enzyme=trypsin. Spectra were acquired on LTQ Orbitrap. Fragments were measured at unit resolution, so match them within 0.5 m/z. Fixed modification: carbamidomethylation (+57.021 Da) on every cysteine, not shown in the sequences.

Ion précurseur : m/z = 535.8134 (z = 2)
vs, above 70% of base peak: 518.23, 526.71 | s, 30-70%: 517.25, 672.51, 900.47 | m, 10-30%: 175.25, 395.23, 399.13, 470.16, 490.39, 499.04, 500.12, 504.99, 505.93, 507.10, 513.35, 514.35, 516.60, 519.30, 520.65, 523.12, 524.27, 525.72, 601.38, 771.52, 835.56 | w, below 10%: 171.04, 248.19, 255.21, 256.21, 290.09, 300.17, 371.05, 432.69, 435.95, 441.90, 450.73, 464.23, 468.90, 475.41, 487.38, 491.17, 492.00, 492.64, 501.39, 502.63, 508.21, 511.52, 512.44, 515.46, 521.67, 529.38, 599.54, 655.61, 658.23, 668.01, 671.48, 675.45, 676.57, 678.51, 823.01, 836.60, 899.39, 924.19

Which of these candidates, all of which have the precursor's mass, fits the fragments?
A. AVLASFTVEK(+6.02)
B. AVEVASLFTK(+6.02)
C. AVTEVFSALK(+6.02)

B, namely AVEVASLFTK(+6.02). A count of matched b and y ions gives 5 for A, 11 for B and 4 for C.

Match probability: 99%
Peaks accounted for:
ion	m/z
b2	171.04
b3	300.17
b4	399.13
y8²⁺	450.73
b5	470.16
y4	514.35
y4 13C	515.46
precursor-H2O²⁺	526.71
a6	529.38
y5	601.38
y6	672.51
y7	771.52
y8	900.47